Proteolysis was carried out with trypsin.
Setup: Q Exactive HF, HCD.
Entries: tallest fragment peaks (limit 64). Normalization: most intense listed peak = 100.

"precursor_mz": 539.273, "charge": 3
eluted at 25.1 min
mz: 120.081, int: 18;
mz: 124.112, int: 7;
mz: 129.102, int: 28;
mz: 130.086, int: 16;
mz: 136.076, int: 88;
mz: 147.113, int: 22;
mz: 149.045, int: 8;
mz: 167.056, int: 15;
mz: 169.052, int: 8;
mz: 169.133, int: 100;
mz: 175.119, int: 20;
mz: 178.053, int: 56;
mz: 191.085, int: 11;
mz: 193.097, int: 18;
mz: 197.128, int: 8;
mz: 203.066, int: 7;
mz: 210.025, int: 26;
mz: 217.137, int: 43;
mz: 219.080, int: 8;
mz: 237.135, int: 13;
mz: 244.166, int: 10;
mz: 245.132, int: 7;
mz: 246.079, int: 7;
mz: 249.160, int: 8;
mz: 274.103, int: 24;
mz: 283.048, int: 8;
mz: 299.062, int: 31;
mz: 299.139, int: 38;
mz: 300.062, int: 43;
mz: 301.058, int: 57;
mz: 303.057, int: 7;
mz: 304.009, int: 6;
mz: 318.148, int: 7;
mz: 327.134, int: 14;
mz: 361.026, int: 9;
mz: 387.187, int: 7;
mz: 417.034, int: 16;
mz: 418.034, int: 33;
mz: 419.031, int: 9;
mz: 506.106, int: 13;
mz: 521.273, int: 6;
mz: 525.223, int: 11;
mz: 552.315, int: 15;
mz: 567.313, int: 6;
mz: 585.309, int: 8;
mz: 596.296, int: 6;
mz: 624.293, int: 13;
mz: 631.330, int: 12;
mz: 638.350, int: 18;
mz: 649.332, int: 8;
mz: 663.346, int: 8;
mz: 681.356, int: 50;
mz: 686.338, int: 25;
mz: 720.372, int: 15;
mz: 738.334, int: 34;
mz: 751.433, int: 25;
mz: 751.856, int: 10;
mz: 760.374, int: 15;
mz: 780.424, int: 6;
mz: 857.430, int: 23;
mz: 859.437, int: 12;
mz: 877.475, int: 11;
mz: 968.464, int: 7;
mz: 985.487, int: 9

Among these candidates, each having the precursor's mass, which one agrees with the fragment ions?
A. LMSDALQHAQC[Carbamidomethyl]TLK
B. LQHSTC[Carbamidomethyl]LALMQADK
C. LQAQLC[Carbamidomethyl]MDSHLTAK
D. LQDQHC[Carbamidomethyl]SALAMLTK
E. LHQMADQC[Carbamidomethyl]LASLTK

Answer: A (LMSDALQHAQC[Carbamidomethyl]TLK).

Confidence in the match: very likely, 90%
Fragment matches: 129.102 = y(1)-H2O, 130.086 = y(1)-NH3, 147.113 = y(1), 217.137 = a(2), 245.132 = b(2), 521.273 = y(4), 585.309 = y(10)²⁺, 649.332 = y(5), 686.338 = y(12)²⁺, 720.372 = y(6), 751.856 = y(13)²⁺, 857.430 = y(7), 968.464 = y(8)-NH3, 985.487 = y(8)